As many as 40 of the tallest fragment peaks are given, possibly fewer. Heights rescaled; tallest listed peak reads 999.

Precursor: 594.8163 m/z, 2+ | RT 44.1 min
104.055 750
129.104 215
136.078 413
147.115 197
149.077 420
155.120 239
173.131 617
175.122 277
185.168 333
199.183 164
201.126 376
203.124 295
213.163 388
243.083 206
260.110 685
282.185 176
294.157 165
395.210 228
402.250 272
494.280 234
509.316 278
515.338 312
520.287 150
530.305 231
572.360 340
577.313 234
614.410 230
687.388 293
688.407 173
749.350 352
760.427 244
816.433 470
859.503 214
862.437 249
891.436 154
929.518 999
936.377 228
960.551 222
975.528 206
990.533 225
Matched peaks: 104.055 -> imm M, 175.122 -> y1, 243.083 -> b2-NH3, 260.110 -> b2, 515.338 -> y4, 520.287 -> y9-H2O(2+), 572.360 -> y5, 687.388 -> y6, 816.433 -> y7, 929.518 -> y8
Candidate: MQLEDGNIIR (0.99)
Elemental formula: C49H85N15O17S; Precursor mass error: +17.8 ppm; Bonds covered: 6 of 9; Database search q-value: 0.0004; Protein match: Mannosyl-glycoprotein endo-beta-N-acetylglucosamidase-like domain-containing protein (CNY62_04710, A0A291C1A9); Residues: 244-253; Protein's organism: Brochothrix thermosphacta

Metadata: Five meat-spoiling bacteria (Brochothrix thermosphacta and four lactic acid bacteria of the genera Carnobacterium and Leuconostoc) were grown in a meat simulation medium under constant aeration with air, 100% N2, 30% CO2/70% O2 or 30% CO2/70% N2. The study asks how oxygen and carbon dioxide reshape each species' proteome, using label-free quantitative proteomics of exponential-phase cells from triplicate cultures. Recorded for this sample: material: bacterial cells; medium: meat simulation medium; time: exponential growth phase. Enzyme: trypsin. These are HCD spectra acquired on Q Exactive HF-X.